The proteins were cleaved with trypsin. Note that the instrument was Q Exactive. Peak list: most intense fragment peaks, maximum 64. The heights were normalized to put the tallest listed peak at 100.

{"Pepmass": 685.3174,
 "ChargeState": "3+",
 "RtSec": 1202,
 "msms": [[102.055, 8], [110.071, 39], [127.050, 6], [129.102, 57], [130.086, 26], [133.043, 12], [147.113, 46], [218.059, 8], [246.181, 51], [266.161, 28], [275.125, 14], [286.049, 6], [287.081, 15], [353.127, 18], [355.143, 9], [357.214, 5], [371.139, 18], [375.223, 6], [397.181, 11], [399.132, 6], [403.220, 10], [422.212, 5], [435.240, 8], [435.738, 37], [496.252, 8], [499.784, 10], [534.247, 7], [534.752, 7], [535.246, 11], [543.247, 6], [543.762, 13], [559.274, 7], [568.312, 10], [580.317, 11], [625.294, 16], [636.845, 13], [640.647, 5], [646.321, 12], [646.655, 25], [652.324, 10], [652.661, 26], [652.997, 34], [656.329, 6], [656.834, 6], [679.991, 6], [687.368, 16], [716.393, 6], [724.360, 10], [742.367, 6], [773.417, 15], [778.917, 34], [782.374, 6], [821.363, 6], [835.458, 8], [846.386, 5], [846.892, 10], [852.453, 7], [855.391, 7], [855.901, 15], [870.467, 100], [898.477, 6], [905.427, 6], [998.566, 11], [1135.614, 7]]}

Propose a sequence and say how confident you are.
C[Carbamidomethyl]GS[Phospho]LGNIHHKPGGGQVEVK
Probability: 90%
Competing matches: none found

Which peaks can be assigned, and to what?
* 147.113 = y_1
* 246.181 = y_2
* 375.223 = y_3
* 716.393 = y_7
* 773.417 = y_8
* 870.467 = y_9
* 435.738 = y_9++
* 998.566 = y_10
* 499.784 = y_10++
* 1135.614 = y_11
* 568.312 = y_11++
* 636.845 = y_12++
* 778.917 = y_15++
* 835.458 = y_16++
* 218.059 = b_2
* 129.102 = y_1-H2O
* 130.086 = y_1-NH3
* 357.214 = y_3-H2O
* 852.453 = y_9-H2O
* 898.477 = y_18-H3PO4++
* 287.081 = b_3-H3PO4
* 821.363 = b_8-H3PO4
* 543.762 = b_10-H3PO4++
* 855.901 = b_17-H3PO4++
* 133.043 = a_1
* 652.661 = parent-H3PO4+++
* 266.161 = HK internal
* 275.125 = HH internal
* 397.181 = PGGGQ internal
* 403.220 = HHK internal
* 422.212 = GNIH internal
* 496.252 = PGGGQV internal
* 102.055 = imm(E)
* 110.071 = imm(H)
* 652.997 = parent-H3PO4+++ 13C

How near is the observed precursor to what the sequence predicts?
Compared with the calculated m/z (685.3261), the error amounts to -12.7 ppm.

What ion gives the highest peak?
The signal at m/z 870.467 is annotated y_9: the last 9 residues (PGGGQVEVK), charge 1+.

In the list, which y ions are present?
y1, y2, y3, y7, y8, y9, y10, y11, y12, y15 and y16.

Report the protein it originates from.
Microtubule-associated protein tau (MAPT, P10636), residues 639 to 657.